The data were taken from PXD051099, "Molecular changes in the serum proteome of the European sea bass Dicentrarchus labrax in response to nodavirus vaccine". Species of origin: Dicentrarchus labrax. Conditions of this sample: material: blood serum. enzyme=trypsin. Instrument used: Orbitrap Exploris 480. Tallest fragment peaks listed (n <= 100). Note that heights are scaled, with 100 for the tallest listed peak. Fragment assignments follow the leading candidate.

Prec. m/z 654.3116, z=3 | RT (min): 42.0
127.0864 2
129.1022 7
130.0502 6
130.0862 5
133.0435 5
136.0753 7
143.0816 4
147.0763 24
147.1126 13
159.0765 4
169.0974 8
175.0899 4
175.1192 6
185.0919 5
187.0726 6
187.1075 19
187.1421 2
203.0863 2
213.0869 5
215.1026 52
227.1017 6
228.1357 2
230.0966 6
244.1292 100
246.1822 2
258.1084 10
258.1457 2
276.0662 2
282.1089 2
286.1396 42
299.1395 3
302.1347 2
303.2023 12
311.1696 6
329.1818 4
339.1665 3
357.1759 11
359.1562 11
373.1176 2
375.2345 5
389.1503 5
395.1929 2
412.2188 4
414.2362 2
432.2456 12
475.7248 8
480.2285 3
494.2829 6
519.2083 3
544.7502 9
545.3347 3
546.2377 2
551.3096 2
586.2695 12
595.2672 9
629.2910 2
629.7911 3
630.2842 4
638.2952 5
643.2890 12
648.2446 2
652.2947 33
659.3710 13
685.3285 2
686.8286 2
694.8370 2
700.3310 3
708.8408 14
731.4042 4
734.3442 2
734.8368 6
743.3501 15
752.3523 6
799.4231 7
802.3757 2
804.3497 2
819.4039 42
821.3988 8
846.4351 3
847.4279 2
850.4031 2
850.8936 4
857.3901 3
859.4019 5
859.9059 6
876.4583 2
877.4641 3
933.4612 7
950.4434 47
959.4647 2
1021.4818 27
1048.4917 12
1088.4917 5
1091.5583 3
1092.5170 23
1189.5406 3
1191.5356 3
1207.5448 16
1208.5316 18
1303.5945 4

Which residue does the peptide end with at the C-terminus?
Q, glutamine.

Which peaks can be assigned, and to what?
147.08: y1 +Q; 244.13: y2 +P; 359.16: y3 +D; 494.28: b4; 799.42: b7 +TGF; 480.23: b8++ +C(cam); 1088.49: b9 +E; 544.75: b9++; 1189.54: b10 +T; 1303.59: b11 +N; 652.29: b11++; 708.84: b12++ +L; 752.35: b13++ +S; 859.40: b15++ +VD; 130.05: y1-NH3; 227.10: y2-NH3; 127.09: b2-NH3++; 586.27: b10-H2O++; 643.29: b11-H2O++; 700.33: b12-NH3++; 743.35: b13-H2O++; 850.40: b15-H2O++; 850.89: b15-NH3++; 302.13: int SVD; 311.17: int TNL-H2O; 329.18: int TNL; 414.24: int NLSV; 133.04: immonium C(cam); 859.91: b15++ iso1

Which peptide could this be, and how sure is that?
RISHTGFC(cam)ETNLSVDPQ, 99%
Further peaks fit a co-eluting peptide: VDAAMC(cam)NIEGVK (2+), giving 147.11: y1; 215.10: b2; 246.18: y2; 286.14: b3; 303.20: y3; 357.18: b4; 432.25: y4; 648.24: b6; 659.37: y6; 819.40: y7; 950.44: y8; 1021.48: y9; 1092.52: y10; 1207.54: y11